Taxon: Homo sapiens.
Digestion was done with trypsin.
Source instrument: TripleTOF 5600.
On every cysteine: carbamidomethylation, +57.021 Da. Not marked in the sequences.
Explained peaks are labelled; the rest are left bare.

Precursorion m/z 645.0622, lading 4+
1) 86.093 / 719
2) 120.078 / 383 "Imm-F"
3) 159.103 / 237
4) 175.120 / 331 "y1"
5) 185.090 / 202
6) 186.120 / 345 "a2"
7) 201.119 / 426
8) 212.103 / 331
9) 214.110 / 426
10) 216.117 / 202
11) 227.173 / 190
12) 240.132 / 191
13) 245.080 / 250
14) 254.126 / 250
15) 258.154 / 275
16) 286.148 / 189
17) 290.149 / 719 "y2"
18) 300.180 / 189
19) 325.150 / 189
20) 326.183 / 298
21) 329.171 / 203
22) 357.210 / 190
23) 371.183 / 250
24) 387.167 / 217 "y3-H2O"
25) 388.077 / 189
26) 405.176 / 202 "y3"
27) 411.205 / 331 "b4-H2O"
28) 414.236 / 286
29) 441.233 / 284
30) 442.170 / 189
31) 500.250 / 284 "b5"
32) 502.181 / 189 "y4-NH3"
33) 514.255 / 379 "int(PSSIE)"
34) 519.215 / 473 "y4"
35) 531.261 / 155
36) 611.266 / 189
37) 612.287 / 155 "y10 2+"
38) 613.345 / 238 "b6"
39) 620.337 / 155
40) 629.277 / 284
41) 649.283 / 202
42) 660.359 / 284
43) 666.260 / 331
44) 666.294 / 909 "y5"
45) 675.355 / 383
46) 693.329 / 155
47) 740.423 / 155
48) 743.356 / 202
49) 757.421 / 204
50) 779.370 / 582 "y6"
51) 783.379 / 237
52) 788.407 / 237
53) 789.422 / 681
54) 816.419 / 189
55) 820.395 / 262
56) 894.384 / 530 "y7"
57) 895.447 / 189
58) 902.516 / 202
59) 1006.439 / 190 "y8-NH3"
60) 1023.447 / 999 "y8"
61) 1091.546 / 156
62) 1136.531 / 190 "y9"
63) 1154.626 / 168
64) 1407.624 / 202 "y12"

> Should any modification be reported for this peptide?
Nope.

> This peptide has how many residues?
It contains 23 residues.

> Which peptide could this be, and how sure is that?
NVNTALNTTQIPSSIEDIFNDDR
Est. probability: 0.99

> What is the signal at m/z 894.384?
For m/z 894.384, the assignment is y7: the last 7 residues (DIFNDDR), charge 1+.